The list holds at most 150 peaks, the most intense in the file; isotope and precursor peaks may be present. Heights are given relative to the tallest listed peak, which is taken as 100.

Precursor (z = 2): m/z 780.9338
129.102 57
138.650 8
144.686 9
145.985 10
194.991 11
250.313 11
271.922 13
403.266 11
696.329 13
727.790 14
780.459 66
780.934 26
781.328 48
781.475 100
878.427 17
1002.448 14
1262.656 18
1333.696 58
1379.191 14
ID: KVAASLINDSSEAKK
Confidence: low, 60%
Fragment ions: 878.427 y(8), 1262.656 y(12), 1333.696 y(13), 129.102 y(1)-H2O, 780.934 precursor 2+

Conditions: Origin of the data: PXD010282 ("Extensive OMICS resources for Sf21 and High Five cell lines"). Organisms in this study: Spodoptera frugiperda and Trichoplusia ni. Recorded for this sample: strain: High Five; material: cells; extract: tryptic peptides, high pH reversed-phase prefractionated; method: MaxQuant Andromeda peak list, HCD FTMS. Proteins were subjected to digestion with trypsin. Multiply charged fragments may be listed at their singly charged m/z, since the data were charge-deconvoluted.